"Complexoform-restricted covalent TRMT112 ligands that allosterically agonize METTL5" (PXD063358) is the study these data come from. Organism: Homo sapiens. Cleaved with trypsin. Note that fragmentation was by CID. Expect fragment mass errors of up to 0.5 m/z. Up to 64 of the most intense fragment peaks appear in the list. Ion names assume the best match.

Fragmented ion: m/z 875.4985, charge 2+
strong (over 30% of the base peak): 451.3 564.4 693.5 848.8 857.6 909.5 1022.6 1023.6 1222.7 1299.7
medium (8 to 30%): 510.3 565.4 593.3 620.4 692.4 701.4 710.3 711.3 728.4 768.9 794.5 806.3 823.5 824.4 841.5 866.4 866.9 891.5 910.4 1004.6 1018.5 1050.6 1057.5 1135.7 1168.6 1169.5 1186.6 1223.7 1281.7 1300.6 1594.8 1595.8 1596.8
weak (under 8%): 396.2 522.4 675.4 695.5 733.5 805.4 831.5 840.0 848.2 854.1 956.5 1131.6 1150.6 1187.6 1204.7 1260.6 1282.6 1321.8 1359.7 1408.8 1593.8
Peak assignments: 451.3 (y(1)), 564.4 (y(2)), 693.5 (y(3)), 794.5 (y(4)), 909.5 (y(5)), 1022.6 (y(6)), 1135.7 (y(7)), 1222.7 (y(8)), 1321.8 (y(9)), 1408.8 (y(10)), 768.9 (y(11)^2), 728.4 (b(7)), 841.5 (b(8)), 956.5 (b(9)), 1057.5 (b(10)), 1186.6 (b(11)), 1299.7 (b(12)), 675.4 (y(3)-H2O), 891.5 (y(5)-H2O), 1004.6 (y(6)-H2O), 1204.7 (y(8)-H2O), 510.3 (b(5)-H2O), 710.3 (b(7)-H2O), 823.5 (b(8)-H2O), 1168.6 (b(11)-H2O), 1281.7 (b(12)-H2O), 866.4 (p-H2O^2), 565.4 (y(2) M+1), 910.4 (y(5) M+1), 1023.6 (y(6) M+1), 1187.6 (b(11) M+1), 1223.7 (y(8) M+1), 1300.6 (b(12) M+1)
Suggested sequence: NVQSVSIIDTELK(+304.21)
Confidence in the match: very high
Next best: none
PTMs: a TMTpro tag on K13; Calculated monoisotopic mass: 1748.9845 Da; Backbone bonds with an ion: 11 of 12; Species: Homo sapiens